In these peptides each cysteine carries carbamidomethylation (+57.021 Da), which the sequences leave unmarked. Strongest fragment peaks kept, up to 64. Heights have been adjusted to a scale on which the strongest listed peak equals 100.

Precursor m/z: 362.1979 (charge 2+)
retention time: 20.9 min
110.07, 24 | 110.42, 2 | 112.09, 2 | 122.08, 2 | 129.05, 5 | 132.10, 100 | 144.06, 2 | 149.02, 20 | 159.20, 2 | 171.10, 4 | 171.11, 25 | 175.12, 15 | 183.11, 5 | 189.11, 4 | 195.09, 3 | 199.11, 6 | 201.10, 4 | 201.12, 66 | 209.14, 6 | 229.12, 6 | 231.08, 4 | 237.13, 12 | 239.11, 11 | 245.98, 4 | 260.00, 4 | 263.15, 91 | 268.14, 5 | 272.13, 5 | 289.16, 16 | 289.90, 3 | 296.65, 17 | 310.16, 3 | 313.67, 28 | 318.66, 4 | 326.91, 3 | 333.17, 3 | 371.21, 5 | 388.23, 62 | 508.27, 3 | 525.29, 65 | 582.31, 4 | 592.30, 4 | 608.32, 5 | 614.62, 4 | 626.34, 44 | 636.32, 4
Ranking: {"PTHVNR": "near certain"}
PTMs: none | Cleavages seen: 5 of 5
Fragment matches:
175.12  y1
289.16  y2
388.23  y3
525.29  y4
263.15  y4(2+)
626.34  y5
313.67  y5(2+)
199.11  b2
272.13  y2-17
371.21  y3-17
508.27  y4-17
608.32  y5-18
171.11  a2
209.14  HV-28 internal
237.13  HV internal
239.11  TH internal
110.07  immonium H
112.09  immonium R-17

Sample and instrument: Source organism: Homo sapiens. Fragmentation: HCD.